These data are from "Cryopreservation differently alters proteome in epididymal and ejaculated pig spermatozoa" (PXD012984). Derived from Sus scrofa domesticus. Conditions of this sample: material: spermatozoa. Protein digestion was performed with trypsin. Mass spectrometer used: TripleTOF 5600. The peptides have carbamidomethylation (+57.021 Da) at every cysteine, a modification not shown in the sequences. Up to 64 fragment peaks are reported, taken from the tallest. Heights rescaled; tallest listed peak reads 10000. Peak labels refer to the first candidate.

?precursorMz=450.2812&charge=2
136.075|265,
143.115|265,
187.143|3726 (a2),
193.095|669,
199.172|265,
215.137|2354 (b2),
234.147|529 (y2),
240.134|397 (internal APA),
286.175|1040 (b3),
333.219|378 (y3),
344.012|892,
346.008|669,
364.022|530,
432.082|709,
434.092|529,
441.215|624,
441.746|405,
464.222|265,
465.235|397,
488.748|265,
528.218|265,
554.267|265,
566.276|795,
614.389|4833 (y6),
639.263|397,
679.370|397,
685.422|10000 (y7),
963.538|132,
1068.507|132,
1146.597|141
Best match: TIAPALVSK
Match confidence: secure, 99%
Other possibilities: none close
Modified residues: none
Error: -1.0 ppm
Intensity explained: 71%
Bond coverage: 4 of 8
Protein: phosphopyruvate hydratase (ENO1, A0A0B8RSY9)
Stretches of unproven order: T1-I2, P4-L6, S8-K9